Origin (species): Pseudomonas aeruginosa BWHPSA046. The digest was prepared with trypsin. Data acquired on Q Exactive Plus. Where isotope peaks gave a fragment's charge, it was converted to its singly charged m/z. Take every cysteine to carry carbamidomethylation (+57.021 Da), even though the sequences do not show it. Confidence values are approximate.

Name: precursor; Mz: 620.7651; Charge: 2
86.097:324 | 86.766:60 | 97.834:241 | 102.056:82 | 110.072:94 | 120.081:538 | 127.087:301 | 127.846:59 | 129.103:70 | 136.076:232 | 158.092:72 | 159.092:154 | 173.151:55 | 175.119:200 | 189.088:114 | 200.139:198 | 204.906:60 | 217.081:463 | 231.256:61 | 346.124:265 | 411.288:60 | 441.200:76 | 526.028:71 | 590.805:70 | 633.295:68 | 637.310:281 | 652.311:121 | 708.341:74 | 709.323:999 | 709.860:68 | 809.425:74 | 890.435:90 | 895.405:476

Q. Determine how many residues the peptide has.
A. The peptide is 11 residues long.

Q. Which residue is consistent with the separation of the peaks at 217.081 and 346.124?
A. Delta = 129.043; match: glutamate (E) (residue mass 129.043).

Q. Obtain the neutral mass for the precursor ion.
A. 1239.516 Da; that is (m/z − 1.00728) times 2.

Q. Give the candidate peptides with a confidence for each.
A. TDEWGGSFEGR
How sure: very strong, 99%
Not ruled out: none

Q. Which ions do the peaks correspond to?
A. y1 175.119, y6 652.311, y7 709.323, y8 895.405, b2 217.081, b3 346.124, y1-17 158.092, a2 189.088, imm E 102.056, imm F 120.081, imm W 159.092

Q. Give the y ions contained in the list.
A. y1, y6, y7 and y8.

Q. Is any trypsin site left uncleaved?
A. None.

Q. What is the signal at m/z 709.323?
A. The m/z 709.323 peak is y7, meaning the last 7 residues (GGSFEGR), charge 1+.

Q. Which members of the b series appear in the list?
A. b2 and b3.